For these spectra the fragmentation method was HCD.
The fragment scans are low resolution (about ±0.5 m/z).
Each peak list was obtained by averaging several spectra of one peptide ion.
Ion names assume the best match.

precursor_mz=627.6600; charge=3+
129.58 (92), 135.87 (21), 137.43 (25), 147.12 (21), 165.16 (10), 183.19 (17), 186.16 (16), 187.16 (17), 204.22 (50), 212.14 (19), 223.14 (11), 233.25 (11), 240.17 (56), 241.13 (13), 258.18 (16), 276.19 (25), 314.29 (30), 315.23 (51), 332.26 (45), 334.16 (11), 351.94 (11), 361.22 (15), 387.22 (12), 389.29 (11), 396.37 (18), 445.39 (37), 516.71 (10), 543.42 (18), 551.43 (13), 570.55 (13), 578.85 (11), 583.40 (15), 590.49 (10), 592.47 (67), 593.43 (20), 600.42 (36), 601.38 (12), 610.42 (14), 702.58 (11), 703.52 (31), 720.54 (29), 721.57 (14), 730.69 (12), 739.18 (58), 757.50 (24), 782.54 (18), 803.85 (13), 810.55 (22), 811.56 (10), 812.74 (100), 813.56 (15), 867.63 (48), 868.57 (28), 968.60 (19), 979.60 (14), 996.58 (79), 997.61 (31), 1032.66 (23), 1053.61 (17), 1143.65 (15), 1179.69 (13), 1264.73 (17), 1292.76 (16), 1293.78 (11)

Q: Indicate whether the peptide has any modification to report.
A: No, there is none to report.

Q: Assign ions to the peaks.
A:
m/z 147.12: y1
m/z 204.22: y2
m/z 332.26: y3
m/z 445.39: y4
m/z 592.47: y5
m/z 720.54: y6
m/z 867.63: y7
m/z 996.58: y8
m/z 1053.61: y9
m/z 739.18: y13^2
m/z 812.74: y14^2
m/z 258.18: b2
m/z 187.16: y2-17
m/z 314.29: y3-18
m/z 315.23: y3-17
m/z 703.52: y6-17
m/z 979.60: y8-17
m/z 240.17: b2-18
m/z 387.22: b3-18
m/z 600.42: b5-18
m/z 810.55: b7-18
m/z 1143.65: b10-18
m/z 593.43: y5 M+1
m/z 721.57: y6 M+1
m/z 811.56: b7-18 M+1
m/z 868.57: y7 M+1
m/z 997.61: y8 M+1

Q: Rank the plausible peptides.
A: EQFGRPIGEFQFIQGK
Certainty: very strong, 99%
Other candidates: none in contention

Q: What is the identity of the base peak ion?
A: m/z 812.74 is identified as y14^2, representing the last 14 residues (FGRPIGEFQFIQGK), charge 2+.

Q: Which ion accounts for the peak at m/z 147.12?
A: Assignment for m/z 147.12: y1, i.e. the last residue (K), charge 1+.

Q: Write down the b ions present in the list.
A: b2.

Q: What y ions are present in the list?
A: y1, y2, y3, y4, y5, y6, y7, y8, y9, y13 and y14.